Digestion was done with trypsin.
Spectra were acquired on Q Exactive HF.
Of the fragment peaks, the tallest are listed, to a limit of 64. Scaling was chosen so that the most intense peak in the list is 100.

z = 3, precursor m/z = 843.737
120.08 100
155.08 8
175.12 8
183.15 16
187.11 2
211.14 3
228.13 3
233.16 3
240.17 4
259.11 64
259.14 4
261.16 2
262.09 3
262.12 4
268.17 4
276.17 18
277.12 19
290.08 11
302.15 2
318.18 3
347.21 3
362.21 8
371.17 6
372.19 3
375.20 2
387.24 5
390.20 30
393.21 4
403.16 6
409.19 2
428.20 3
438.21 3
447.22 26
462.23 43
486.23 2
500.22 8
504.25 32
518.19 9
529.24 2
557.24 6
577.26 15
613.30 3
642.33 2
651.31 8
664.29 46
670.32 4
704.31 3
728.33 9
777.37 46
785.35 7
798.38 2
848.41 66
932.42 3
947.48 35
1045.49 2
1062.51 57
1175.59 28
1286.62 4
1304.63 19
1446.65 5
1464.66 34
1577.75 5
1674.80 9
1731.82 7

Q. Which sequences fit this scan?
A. (ac)-SFLGGFFGPIC(cam)EIDVALSDGETR (confident, 99%)

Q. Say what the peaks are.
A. immonium F (120.08); y8 (848.41); b2-H2O (259.11); y10 (1062.51); y7 (777.37); y6 (664.29); y4 (462.23); y9 (947.48); y13 (1464.66); b5 (504.25); b3 (390.20); y11 (1175.59); b4 (447.22); b2 (277.12); y12 (1304.63); y2 (276.17); int(PI-CO) (183.15); y5 (577.26); int(C(cam)E) (290.08); y15 (1674.80); int(C(cam)EID) (518.19); int(PIC(cam)EID) (728.33); a3 (362.21); int(GP) (155.08); b6 (651.31); int(PIC(cam)E) (500.22); y1 (175.12); y16 (1731.82); int(IC(cam)E) (403.16); int(PIC(cam)) (371.17); y13-H2O (1446.65); y14 (1577.75); int(GGF) (262.12); int(GPI) (268.17); y2-NH3 (259.14); y12-H2O (1286.62); int(PIC(cam)EI) (613.30); int(PI) (211.14); int(FL-CO) (233.16); int(C(cam)E-CO) (262.09); b3-H2O (372.19); int(LGG) (228.13); int(FLG) (318.18); int(GPIC(cam)) (428.20); int(FL) (261.16); int(GGFF) (409.19); int(FLGG) (375.20); b5-H2O (486.23); y10-NH3 (1045.49); int(FGP) (302.15); b7 (798.38)

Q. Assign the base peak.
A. The signal at m/z 120.08 is annotated immonium F: the immonium ion of phenylalanine.

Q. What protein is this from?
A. Vacuolar protein sorting-associated protein 26A (Vps26a, Q6AY86), residues 2 to 24.